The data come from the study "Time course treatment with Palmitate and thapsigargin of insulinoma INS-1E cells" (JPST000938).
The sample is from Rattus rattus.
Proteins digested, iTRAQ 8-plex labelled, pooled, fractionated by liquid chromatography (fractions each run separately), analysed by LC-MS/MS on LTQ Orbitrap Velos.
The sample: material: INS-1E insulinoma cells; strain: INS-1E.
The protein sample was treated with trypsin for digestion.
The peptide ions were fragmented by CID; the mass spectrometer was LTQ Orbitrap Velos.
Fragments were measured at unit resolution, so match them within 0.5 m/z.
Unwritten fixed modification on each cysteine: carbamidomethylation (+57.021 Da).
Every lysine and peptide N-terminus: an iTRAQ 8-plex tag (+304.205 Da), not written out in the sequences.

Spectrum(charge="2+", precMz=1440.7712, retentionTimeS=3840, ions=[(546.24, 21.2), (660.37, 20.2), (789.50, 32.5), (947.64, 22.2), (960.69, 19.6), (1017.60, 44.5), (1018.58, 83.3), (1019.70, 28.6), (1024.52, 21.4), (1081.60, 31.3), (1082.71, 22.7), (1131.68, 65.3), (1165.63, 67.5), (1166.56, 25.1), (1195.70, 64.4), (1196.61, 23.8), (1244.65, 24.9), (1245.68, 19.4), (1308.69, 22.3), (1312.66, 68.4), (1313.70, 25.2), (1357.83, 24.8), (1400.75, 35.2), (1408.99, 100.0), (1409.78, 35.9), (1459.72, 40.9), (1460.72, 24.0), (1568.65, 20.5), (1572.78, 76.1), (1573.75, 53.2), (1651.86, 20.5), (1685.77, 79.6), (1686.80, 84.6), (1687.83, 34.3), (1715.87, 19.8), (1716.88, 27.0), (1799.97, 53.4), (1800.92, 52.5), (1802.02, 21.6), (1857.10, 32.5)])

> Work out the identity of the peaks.
1024.52 is y6, 1081.60 is y7 +G, 1195.70 is y8 +N, 1308.69 is y9 +I, 1715.87 is y12 +FFL, 546.24 is b3 +AVA, 660.37 is b4 +N, 789.50 is b5 +E, 947.64 is b7 +TG, 1018.58 is b8 +A, 1165.63 is b9 +F, 1312.66 is b10 +F, 1459.72 is b11 +F, 1572.78 is b12 +L, 1799.97 is b14 +IN, 1857.10 is b15 +G, 1244.65 is y20-H2O^2 or y20-NH3^2, 1019.70 is b8 isotope, 1082.71 is y7 isotope, 1166.56 is b9 isotope, 1196.61 is y8 isotope, 1313.70 is b10 isotope, 1460.72 is b11 isotope, 1573.75 is b12 isotope, 1800.92 is b14 isotope

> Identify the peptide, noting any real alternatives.
#1 AVANETGAFFFLINGPEIM(ox)SK - very strong, 99%

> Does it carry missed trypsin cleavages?
Zero missed sites.

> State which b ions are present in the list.
b3, b4, b5, b7, b8, b9, b10, b11, b12, b14 and b15.

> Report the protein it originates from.
Transitional endoplasmic reticulum ATPase (Vcp, P46462, Rattus norvegicus), residues 257 to 277.

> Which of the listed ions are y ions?
y6, y7, y8, y9 and y12.